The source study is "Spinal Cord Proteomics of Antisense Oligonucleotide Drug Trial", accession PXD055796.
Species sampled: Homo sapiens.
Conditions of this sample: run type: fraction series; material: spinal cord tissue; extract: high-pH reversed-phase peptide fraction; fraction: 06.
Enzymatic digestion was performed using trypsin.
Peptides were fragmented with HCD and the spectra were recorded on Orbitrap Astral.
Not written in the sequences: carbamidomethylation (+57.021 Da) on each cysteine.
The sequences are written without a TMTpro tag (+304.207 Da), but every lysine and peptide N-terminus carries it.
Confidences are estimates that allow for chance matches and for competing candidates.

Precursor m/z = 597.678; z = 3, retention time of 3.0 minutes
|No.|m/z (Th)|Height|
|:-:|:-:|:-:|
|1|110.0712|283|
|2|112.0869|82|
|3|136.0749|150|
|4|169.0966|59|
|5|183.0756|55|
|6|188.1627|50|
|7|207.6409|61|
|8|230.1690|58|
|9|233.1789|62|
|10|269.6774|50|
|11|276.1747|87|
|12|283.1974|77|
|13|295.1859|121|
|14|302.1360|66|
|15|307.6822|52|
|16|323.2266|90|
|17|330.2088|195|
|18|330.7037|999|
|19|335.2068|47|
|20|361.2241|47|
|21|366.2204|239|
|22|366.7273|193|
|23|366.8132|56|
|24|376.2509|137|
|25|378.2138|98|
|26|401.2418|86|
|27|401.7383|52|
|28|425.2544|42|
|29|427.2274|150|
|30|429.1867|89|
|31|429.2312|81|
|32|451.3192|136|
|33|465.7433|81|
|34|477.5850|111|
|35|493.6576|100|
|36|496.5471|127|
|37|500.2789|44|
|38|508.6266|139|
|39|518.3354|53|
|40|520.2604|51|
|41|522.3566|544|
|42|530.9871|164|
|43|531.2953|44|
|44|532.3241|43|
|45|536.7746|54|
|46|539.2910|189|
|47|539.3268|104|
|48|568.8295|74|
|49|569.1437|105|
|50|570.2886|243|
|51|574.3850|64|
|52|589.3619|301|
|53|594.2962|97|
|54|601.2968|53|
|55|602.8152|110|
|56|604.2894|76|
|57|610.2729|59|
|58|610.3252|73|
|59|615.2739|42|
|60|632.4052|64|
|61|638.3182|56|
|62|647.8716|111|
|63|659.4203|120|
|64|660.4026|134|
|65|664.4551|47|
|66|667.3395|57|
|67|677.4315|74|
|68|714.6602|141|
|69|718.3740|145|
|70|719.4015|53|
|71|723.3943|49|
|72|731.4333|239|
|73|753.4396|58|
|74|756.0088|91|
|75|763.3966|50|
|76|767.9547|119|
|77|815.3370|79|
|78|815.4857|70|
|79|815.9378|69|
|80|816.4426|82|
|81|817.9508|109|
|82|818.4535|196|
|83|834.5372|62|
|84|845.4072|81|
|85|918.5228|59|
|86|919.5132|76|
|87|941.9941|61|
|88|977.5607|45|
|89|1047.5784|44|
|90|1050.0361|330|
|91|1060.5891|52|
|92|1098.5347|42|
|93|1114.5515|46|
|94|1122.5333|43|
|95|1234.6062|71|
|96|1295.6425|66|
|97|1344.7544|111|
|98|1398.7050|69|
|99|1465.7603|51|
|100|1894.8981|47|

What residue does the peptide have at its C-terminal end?
Lysine, i.e. K.

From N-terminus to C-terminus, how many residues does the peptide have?
It has 13 residues.

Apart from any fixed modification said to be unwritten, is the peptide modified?
No, nothing to report.

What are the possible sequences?
AAAAAAAAQMHAK (confident, 99%)

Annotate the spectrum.
110.0712 (immonium H); 330.2088 (y3²⁺); 376.2509 (b1); 451.3192 (y1); 518.3354 (b3); 522.3566 (y2); 589.3619 (b4); 632.4052 (a5); 659.4203 (y3); 660.4026 (b5); 731.4333 (b6); 918.5228 (y5); 1060.5891 (y7); 1344.7544 (y11)

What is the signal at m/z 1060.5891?
The ion y7 gives the peak at m/z 1060.5891; it corresponds to the last 7 residues (AAQMHAK), charge 1+.